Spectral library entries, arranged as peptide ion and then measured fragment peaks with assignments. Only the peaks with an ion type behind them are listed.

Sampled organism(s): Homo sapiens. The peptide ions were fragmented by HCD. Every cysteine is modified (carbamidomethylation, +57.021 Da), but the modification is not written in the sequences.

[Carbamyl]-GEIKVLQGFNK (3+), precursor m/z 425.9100
(120.082 15%) = immonium F
(129.104 99%) = y1-H2O
(130.088 8%) = y1-NH3
(147.114 14%) = y1
(202.084 14%) = a2
(230.079 19%) = b2
(242.188 10%) = int(IK)
(244.132 14%) = y2-NH3
(261.158 34%) = y2
(341.258 10%) = int(IKV)
(343.164 9%) = b3
(408.229 12%) = y3
(454.235 13%) = b4-NH3
(458.771 13%) = y8-NH3^2+
(465.250 100%) = y4
(467.285 27%) = y8^2+
(523.828 16%) = y9^2+
(553.306 14%) = b5-NH3
(570.332 10%) = b5
(576.284 63%) = y5-NH3
(593.310 31%) = y5
(706.394 37%) = y6
(788.442 10%) = y7-NH3
(805.466 46%) = y7
Est. probability: 0.99